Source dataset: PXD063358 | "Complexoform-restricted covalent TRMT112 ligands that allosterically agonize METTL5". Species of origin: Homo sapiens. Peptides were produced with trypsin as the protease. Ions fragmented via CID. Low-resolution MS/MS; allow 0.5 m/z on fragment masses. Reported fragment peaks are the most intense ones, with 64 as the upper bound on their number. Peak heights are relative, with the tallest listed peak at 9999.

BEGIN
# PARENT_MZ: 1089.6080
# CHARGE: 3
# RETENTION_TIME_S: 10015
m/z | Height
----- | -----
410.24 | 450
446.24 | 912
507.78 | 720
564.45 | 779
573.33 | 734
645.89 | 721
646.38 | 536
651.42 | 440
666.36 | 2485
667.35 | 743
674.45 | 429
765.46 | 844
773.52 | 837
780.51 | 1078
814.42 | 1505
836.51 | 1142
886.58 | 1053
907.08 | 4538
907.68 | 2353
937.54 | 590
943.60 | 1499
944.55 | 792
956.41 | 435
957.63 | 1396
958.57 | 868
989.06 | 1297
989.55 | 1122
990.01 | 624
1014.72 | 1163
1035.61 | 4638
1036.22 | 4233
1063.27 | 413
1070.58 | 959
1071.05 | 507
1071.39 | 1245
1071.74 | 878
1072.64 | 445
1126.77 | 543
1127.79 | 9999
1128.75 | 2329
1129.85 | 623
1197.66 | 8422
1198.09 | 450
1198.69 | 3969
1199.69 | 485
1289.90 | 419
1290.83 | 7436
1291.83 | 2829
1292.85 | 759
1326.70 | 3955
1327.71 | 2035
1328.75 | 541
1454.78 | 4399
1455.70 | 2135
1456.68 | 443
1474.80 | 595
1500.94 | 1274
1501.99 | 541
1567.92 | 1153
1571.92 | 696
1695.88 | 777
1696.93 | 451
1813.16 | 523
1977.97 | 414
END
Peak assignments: y4 (446.24); b8 2+ (564.45); b9 2+ (645.89); a3 (646.38); y6 (666.36); y6 M+1 (667.35); b3 (674.45); y7 (765.46); b4 (773.52); y8 (836.51); b5 (886.58); b14 2+ (907.08); y9 (937.54); b6 (957.63); b6 M+1 (958.57); y18 2+ (989.06); b7 (1014.72); b16 2+ (1035.61); y19 2+ (1070.58); b8 (1127.79); b8 M+1 (1128.75); y11 (1197.66); b9 (1290.83); b9 M+1 (1291.83); y12 (1326.70); y12 M+1 (1327.71); y13 (1454.78); y13 M+1 (1455.70); b11 (1500.94); b11 M+1 (1501.99); y14 (1567.92); b12 (1571.92); y15 (1695.88); y15 M+1 (1696.93); b14 (1813.16)
Top hit: [TMTpro]-QLQVLAGIYPIAQIQEPYTAVGYLASR
Match confidence: 0.99
Molecular formula: C145[13C]7H241N35[15N]2O42
Calculated monoisotopic mass: 3265.8035 Da
Matched intensity: 72%
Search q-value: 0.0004
Protein: Guanine nucleotide-binding protein-like 1 (GNL1, P36915)
Protein positions: 424-450